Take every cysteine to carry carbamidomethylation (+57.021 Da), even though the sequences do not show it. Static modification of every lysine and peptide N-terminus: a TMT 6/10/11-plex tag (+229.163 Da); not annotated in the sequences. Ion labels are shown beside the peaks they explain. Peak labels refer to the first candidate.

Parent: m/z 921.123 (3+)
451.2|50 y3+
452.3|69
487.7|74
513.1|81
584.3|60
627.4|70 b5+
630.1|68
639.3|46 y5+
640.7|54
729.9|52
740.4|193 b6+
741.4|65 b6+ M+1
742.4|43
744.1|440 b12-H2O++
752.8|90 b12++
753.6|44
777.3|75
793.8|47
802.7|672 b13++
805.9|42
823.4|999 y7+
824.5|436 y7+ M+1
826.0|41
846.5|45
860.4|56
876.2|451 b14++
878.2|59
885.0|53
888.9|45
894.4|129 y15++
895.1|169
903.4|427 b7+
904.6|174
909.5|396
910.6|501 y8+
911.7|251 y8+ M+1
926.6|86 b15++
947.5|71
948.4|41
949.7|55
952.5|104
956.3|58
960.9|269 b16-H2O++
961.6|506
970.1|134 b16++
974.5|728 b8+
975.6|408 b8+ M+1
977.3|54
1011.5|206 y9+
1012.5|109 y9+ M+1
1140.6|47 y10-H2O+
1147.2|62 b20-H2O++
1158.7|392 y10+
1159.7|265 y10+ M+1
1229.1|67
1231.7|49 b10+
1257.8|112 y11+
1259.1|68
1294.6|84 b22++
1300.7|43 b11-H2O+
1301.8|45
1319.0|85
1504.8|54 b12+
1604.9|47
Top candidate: GDGPALYAPCSWVFTSPSSTYIR (confidence 99%)
PTMs: only the fixed ones
Calculated mass: 2760.3420 Da
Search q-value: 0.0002
Protein: Uncharacterized protein (PAPYR_8391, A0ABQ8UEX9)
Position in protein: 568-590
Protein's organism: Paratrimastix pyriformis
Order not shown by the fragments: G1-A5, P9-C10, S11-W12, P17-S18, S19-T20, Y21-I22

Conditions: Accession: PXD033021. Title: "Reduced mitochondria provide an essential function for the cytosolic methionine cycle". Sample organism: Paratrimastix pyriformis. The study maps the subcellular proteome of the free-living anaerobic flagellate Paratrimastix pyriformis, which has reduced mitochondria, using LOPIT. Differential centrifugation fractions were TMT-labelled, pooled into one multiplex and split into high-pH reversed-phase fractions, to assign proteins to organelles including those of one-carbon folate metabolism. The sample: material: cells; tmt channels: differential centrifugation subcellular fractions (LOPIT). Peptides were produced with trypsin as the protease. MS2 spectra: CID, acquired on Orbitrap Fusion. Fragment m/z values are accurate only to about 0.5.